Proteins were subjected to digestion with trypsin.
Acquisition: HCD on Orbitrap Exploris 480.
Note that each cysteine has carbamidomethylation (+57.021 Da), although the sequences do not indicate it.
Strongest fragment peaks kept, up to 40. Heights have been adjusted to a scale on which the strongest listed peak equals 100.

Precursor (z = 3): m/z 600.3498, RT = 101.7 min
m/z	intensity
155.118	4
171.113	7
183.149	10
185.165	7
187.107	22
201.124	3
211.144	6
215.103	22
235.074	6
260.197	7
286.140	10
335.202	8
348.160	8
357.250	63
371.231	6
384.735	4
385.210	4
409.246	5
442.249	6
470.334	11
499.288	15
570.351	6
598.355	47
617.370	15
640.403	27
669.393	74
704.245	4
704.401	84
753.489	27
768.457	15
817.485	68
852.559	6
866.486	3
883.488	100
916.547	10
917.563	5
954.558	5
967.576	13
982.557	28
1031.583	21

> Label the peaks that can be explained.
int. AV = 171.113, int. LP-CO = 183.149, int. VD-CO = 187.107, int. LS = 201.124, int. LP = 211.144, int. VD = 215.103, int. SM[Oxidation] = 235.074, y2 = 260.197, int. AVD = 286.140, b7++ = 335.202, int. LSM[Oxidation] = 348.160, y3 = 357.250, b3 = 371.231, b8++ = 384.735, int. VAVD = 385.210, y7++ = 409.246, b9++ = 442.249, y4 = 470.334, b5 = 499.288, b6 = 598.355, y5 = 617.370, y6-CH4SO = 640.403, b7 = 669.393, y6 = 704.401, y7-CH4SO = 753.489, b8 = 768.457, y7 = 817.485, y8-CH4SO = 852.559, b9 = 883.488, y8 = 916.547, a10 = 954.558, y9-CH4SO = 967.576, b10 = 982.557, y9 = 1031.583

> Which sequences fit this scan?
KLEGAVAVDVLSM[Oxidation]LPLK
Est. probability: 99%

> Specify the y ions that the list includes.
y2, y3, y4, y5, y6, y7, y8 and y9.